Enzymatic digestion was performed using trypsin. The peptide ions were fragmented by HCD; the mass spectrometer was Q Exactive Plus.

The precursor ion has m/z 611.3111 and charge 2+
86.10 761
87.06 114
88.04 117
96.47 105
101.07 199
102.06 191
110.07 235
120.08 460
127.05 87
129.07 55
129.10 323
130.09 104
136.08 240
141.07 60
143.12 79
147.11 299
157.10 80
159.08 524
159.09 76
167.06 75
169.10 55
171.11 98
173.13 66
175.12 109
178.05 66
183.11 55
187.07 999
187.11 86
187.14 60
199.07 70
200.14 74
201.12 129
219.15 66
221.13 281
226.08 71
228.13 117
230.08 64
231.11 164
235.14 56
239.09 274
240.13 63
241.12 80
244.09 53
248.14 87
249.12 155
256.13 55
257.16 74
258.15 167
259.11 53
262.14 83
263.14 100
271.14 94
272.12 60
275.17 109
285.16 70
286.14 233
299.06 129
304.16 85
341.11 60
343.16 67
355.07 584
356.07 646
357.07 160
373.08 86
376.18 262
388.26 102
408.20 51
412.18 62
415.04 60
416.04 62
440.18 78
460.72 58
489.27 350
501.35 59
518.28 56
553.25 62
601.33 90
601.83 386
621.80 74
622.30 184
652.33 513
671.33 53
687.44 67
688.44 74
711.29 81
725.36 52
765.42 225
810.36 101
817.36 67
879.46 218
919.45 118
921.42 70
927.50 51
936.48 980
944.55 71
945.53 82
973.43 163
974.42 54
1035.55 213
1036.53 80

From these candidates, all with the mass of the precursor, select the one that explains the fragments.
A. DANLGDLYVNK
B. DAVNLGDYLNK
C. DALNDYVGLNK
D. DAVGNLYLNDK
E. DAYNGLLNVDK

Selected: D, DAVGNLYLNDK.

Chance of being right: 99%
Peaks accounted for: 147.11 (y(1)) | 262.14 (y(2)) | 376.18 (y(3)) | 489.27 (y(4)) | 652.33 (y(5)) | 765.42 (y(6)) | 879.46 (y(7)) | 936.48 (y(8)) | 1035.55 (y(9)) | 518.28 (y(9)(2+)) | 187.07 (b(2)) | 286.14 (b(3)) | 343.16 (b(4)) | 129.10 (y(1)-H2O) | 130.09 (y(1)-NH3) | 919.45 (y(8)-NH3) | 440.18 (b(5)-NH3) | 88.04 (a(1)) | 159.08 (a(2)) | 258.15 (a(3)) | 143.12 (int. AV-CO) | 157.10 (int. VG) | 171.11 (int. AV) | 200.14 (int. NL-CO) | 228.13 (int. NL) | 230.08 (int. ND) | 271.14 (int. VGN) | 285.16 (int. GNL) | 86.10 (imm L/I) | 87.06 (imm N) | 136.08 (imm Y)